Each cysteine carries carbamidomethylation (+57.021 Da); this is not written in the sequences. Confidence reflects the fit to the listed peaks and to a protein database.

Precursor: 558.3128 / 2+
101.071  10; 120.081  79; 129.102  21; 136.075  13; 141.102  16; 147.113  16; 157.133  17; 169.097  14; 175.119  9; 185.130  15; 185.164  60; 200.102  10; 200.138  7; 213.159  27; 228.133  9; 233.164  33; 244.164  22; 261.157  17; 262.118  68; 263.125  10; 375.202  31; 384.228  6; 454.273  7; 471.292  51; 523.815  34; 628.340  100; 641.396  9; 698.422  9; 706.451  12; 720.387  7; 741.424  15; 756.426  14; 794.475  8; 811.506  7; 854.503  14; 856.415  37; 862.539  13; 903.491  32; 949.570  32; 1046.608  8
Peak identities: 175.119 y1 +R, 628.340 y5, 741.424 y6 +I, 854.503 y7 +L, 262.118 b2 +FN, 375.202 b3 +L, 120.081 imm F
Candidate: FNLIPELNR
Probability: 0.75
Other candidates: something else (0.25)
Observed mass: 1114.611 Da
Further peaks fit a co-eluting peptide: VLFDGIPLNK/2 at m/z 558.33, with 147.113 y1, 213.159 b2, 261.157 y2, 471.292 y4, 641.396 y6, 756.426 y7, 903.491 y8

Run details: enzyme=trypsin. These are HCD spectra acquired on Orbitrap Exploris 480.